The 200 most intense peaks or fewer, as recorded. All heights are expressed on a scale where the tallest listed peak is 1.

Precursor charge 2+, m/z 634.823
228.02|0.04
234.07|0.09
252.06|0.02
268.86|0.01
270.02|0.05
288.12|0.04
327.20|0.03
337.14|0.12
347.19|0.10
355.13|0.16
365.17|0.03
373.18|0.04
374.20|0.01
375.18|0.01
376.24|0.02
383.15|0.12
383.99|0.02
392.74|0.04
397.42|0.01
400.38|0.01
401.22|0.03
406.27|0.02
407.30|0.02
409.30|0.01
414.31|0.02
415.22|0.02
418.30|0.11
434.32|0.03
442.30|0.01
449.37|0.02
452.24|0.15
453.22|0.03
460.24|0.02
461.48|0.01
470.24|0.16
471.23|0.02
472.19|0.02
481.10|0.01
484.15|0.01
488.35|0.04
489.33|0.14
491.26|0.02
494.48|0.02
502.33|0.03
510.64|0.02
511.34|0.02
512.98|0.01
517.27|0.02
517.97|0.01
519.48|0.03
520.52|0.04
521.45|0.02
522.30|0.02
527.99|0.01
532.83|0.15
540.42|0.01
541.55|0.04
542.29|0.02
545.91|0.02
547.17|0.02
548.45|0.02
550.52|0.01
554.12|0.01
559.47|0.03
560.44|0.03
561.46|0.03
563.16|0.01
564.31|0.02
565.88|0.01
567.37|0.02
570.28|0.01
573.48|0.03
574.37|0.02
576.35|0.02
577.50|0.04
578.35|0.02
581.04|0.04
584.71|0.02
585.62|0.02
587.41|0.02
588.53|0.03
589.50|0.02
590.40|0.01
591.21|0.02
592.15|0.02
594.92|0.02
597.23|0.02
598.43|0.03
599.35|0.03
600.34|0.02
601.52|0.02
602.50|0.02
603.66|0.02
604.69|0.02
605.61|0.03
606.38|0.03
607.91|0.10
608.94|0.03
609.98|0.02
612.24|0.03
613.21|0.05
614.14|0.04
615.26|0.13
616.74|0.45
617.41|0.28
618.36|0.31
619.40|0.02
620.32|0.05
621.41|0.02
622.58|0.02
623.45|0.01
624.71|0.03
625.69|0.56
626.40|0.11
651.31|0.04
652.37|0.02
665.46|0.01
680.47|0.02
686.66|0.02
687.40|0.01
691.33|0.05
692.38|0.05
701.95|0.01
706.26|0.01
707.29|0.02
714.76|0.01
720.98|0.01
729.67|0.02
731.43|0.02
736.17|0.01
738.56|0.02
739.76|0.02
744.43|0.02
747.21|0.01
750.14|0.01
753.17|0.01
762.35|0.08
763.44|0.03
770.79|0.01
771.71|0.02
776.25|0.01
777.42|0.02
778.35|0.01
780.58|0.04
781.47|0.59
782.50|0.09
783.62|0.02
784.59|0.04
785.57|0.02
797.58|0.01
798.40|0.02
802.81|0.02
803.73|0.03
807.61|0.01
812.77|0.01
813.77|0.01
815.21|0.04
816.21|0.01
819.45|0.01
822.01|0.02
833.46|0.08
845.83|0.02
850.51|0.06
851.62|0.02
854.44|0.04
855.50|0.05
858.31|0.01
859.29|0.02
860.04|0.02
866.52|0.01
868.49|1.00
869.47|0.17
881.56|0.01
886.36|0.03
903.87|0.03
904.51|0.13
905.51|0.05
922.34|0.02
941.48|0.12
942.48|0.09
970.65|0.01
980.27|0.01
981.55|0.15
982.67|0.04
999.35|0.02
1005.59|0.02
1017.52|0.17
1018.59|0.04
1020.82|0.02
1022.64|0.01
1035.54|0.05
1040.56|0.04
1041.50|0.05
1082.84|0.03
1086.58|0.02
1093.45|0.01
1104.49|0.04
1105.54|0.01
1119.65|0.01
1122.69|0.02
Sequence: EGTISYEAALSK (confident)
Mods: none | Intensity explained: 48% | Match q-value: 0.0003 | Order not fixed by the main ion series: E1-T3, S11-K12
Fragment ions:
- 234.07: y2+
- 347.19: y3+
- 418.30: y4+
- 489.33: y5+
- 618.36: y6+
- 781.47: y7+
- 868.49: y8+
- 981.55: y9+
- 288.12: b3+
- 488.35: b5+
- 651.31: b6+
- 922.34: b9+
- 1035.54: b10+
- 850.51: y8-H2O+
- 532.83: y10-H2O++
- 383.15: b4-H2O+
- 470.24: b5-H2O+
- 762.35: b7-H2O+
- 833.46: b8-H2O+
- 904.51: b9-H2O+
- 1017.52: b10-H2O+
- 1104.49: b11-H2O+
- 625.69: precursor-H2O++
- 383.99: b4-H2O+ iso1
- 471.23: b5-H2O+ iso1
- 619.40: y6+ iso1
- 652.37: b6+ iso1
- 782.50: y7+ iso1
- 851.62: y8-H2O+ iso1
- 869.47: y8+ iso1
- 905.51: b9-H2O+ iso1
- 982.67: y9+ iso1
- 1018.59: b10-H2O+ iso1
- 1105.54: b11-H2O+ iso1

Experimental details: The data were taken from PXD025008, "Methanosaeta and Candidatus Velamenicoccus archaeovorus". Conditions of this sample: run type: fraction series; organism: Methanosaeta and Candidatus Velamenicoccus archaeovorus (enrichment culture); material: cells; medium: methanogenic medium with limonene as carbon source; fraction: gel slice 10. The peptides result from digestion with trypsin. Data were collected with CID fragmentation on LTQ Orbitrap Velos. The fragment scans are low resolution (about ±0.5 m/z).